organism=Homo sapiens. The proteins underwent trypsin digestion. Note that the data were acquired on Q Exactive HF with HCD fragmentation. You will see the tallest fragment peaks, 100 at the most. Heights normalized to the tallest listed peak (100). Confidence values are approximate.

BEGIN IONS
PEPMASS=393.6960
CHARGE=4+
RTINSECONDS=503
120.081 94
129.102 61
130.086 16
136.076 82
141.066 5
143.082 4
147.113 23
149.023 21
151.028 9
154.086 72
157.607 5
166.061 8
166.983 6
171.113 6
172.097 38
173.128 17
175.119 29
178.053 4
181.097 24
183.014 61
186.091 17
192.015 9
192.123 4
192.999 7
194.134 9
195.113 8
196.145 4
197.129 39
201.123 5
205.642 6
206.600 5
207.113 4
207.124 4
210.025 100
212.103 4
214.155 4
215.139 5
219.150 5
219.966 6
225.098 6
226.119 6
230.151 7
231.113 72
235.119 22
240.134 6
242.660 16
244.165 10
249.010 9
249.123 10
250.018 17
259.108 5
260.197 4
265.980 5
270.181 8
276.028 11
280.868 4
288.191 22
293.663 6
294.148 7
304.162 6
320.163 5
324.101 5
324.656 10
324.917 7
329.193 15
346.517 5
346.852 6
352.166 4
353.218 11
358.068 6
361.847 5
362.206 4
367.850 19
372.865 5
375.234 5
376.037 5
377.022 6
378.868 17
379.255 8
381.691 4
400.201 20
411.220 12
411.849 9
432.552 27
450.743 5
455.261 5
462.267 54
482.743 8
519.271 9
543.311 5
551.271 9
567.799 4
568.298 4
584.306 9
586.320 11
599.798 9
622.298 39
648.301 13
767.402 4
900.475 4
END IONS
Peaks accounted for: {"y1 +K": 147.113, "y2 +M[+15.9949]": 294.148, "y5 +PQE": 648.301, "y5^2": 324.656, "y8^2 +STK": 482.743, "y9^2 +H": 551.271, "y9^3": 367.850, "y10^2 +P": 599.798, "y10^3": 400.201, "y11^3 +P": 432.552, "y1-H2O": 129.102, "y1-NH3": 130.086, "y2-CH4SO": 230.151, "y5-CH4SO": 584.306, "y8-CH4SO": 900.475, "y8-CH4SO^2": 450.743, "y9-CH4SO^2": 519.271, "y10-CH4SO^2": 567.799, "b2-H2O": 259.108, "a2": 249.123, "Imm-F": 120.081, "y10-CH4SO^2 M+1": 568.298}
Match: EFPPHSTKPQEM[+15.9949]K
Estimated probability: 99%
Theoretical neutral mass: 1570.7450 Da
Precursor error: +6.3 ppm
Cleavages seen: 7 of 12
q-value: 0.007
Source protein: NACHT, LRR and PYD domains-containing protein 13 (NLRP13, Q86W25)
Location: 555-567
Protein's organism: Homo sapiens